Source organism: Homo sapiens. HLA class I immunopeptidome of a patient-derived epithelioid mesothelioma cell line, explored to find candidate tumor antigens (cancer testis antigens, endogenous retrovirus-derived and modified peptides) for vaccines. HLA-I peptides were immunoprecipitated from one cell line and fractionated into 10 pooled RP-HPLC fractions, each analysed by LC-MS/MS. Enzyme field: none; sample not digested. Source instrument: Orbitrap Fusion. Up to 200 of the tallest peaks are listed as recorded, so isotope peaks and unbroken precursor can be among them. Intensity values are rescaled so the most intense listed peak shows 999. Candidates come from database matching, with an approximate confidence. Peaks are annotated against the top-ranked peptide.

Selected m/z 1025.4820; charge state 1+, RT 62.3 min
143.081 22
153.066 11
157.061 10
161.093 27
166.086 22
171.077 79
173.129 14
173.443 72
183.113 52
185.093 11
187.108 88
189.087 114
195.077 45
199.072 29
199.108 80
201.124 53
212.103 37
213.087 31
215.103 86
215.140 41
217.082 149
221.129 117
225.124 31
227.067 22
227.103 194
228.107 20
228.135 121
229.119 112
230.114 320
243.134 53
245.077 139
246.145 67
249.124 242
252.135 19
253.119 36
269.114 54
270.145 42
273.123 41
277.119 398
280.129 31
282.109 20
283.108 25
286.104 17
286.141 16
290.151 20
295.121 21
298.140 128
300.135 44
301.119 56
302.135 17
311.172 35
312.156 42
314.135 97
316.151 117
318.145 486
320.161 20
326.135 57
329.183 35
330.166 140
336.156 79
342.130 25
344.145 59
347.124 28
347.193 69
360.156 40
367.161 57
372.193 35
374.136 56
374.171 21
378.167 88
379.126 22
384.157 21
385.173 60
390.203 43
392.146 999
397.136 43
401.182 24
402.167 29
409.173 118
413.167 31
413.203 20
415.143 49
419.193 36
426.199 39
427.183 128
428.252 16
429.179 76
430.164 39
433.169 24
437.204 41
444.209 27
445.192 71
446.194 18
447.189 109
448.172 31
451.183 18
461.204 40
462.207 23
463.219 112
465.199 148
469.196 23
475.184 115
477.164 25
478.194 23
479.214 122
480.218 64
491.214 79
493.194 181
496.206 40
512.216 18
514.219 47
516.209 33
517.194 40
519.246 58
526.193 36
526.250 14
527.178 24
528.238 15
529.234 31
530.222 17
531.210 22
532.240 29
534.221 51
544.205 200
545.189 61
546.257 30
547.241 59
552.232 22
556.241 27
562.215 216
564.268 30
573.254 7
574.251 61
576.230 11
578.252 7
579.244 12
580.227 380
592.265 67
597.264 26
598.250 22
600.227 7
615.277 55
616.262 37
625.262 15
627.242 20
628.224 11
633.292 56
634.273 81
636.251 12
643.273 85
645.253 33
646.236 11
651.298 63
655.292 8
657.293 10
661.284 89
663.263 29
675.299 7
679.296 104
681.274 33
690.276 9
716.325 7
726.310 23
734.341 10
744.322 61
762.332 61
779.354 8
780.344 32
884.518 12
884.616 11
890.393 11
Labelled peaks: y2 at 246.145; y3 at 347.193; b2 at 189.087; b3 at 336.156; b4 at 465.199; b5 at 580.227; b6 at 679.296; b7 at 780.344; y2-18 at 228.135; y3-18 at 329.183; y4-18 at 428.252; b4-18 at 447.189; b5-18 at 562.215; b6-18 at 661.284; b7-18 at 762.332; b8-18 at 890.393; a2 at 161.093; a4 at 437.204; a5 at 552.232; a6 at 651.298
Call: STFEDVTQV (prob. 0.99)
Modifications: none | Elemental formula: C44H68N10O18 | Theoretical neutral mass: 1024.4713 Da | Error: +3.3 ppm | Matched intensity: 17% | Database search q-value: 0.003 | Observed mass: 1024.475 Da